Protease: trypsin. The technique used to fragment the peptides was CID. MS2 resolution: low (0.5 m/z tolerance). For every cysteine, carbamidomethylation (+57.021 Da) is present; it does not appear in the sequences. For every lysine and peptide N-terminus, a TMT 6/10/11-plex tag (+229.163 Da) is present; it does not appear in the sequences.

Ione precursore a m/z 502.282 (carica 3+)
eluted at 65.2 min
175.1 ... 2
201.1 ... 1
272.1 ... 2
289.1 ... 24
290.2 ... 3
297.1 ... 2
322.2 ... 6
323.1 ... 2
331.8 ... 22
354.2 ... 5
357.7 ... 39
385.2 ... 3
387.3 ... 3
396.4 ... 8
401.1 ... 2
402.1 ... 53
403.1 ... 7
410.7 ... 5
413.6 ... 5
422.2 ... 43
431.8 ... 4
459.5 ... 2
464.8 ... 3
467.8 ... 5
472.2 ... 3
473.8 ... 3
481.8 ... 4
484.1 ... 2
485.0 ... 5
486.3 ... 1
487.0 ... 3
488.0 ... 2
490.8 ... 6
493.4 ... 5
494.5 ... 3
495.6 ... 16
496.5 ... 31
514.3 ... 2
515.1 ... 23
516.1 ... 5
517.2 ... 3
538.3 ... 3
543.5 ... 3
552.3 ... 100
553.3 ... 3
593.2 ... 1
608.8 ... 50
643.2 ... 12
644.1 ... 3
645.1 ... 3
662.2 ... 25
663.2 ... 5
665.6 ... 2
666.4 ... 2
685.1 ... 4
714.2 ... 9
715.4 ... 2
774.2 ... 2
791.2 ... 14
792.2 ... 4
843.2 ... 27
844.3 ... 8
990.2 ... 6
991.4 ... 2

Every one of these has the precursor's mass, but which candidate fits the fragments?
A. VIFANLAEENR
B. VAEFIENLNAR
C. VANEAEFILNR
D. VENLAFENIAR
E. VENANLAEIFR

The answer is C. Count the b and y ions that match: 3 for A, 2 for B, 16 for C, 3 for D and 4 for E.

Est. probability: 99%
Assignments:
  289.1 y2
  402.1 y3
  515.1 y4
  662.2 y5
  331.8 y5²⁺
  791.2 y6
  396.4 y6²⁺
  431.8 y7²⁺
  643.2 b4
  714.2 b5
  357.7 b5²⁺
  843.2 b6
  422.2 b6²⁺
  990.2 b7
  495.6 b7²⁺
  552.3 b8²⁺
  608.8 b9²⁺
  665.6 b10²⁺
  403.1 y3 13C
  516.1 y4 13C
  644.1 b4 13C
  663.2 y5 13C
  792.2 y6 13C